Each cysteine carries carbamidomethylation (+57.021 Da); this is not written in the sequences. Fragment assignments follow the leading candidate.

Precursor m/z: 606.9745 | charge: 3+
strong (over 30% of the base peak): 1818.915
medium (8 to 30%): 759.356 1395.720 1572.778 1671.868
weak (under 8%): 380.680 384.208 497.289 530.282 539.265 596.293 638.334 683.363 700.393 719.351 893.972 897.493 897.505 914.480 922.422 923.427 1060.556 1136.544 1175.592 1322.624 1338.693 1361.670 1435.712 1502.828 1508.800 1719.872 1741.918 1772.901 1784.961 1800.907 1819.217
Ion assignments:
| m/z | ion |
|---|---|
| 384.208 | b3 |
| 497.289 | b4 |
| 530.282 | y4 |
| 683.363 | b5 |
| 759.356 | y6 |
| 897.493 | b6 |
| 922.422 | y7 |
| 1060.556 | b7 |
| 1136.544 | y8 |
| 1175.592 | b8 |
| 1322.624 | y9 |
| 1435.712 | y10 |
| 1572.778 | y11 |
| 1719.872 | y12 |
| 1818.915 | p |
Best match: VFHIWK(hib)YDNFAHR
Confidence: good
Precursor mass error: +0.8 ppm
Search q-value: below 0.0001
Residues the ladder does not order: F10-R13

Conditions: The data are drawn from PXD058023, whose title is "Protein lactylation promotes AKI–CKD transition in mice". The sample comes from Mus musculus. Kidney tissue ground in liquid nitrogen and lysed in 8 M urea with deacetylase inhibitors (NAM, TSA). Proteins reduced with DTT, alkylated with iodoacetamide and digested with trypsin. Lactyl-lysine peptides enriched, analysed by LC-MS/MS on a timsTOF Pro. Sample conditions: material: kidney. The digest was prepared with trypsin. The measurements were made on timsTOF Pro. Peaks come from MaxQuant's processed lists, in which most multiply charged fragments are given as 1+.